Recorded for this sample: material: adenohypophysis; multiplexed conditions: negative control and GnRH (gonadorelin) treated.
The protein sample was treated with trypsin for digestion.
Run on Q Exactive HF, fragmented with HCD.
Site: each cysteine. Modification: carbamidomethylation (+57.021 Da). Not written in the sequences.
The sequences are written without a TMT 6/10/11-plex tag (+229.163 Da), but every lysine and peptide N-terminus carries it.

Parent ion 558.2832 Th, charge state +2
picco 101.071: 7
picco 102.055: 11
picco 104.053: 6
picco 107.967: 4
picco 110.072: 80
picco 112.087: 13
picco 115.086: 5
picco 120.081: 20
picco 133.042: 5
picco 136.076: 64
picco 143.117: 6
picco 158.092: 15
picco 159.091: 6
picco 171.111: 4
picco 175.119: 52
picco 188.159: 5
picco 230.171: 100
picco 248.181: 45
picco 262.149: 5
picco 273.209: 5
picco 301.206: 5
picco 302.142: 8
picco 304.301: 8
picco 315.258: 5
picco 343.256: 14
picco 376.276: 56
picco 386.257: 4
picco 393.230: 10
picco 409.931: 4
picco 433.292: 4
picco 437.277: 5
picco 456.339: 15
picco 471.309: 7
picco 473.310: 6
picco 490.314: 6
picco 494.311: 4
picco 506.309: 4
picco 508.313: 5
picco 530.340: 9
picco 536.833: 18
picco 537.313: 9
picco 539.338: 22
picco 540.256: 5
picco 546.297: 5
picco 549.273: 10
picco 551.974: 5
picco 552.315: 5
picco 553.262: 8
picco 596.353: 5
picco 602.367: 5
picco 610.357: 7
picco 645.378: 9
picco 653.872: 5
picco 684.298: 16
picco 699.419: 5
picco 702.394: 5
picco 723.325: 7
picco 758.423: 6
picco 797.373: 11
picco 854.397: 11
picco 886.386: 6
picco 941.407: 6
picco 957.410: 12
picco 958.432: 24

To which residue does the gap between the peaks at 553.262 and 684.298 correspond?
They sit 131.036 apart, and that matches methionine (M) (residue mass 131.040).

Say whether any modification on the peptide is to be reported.
No modification to report.

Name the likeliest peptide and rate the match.
YCMLGSR (very strong, 99%)

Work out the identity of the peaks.
136.08,Imm-Y
175.12,y(1)
684.30,b(3)
158.09,y(1)-17
112.09,Imm-R-17
854.40,b(5)
797.37,b(4)
549.27,parent-18^2
393.23,b(1)
553.26,b(2)
302.14,y(3)-17
723.33,y(6)
104.05,Imm-M
133.04,Imm-C(cam)
262.15,y(2)

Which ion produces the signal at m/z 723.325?
At m/z 723.325 the ion is y(6), which denotes the last 6 residues (CMLGSR), charge 1+.

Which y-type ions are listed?
y1, y2 and y6.

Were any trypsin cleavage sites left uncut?
None were missed.

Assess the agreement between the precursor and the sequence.
With a calculated m/z of 558.2806, the error comes to +4.7 ppm.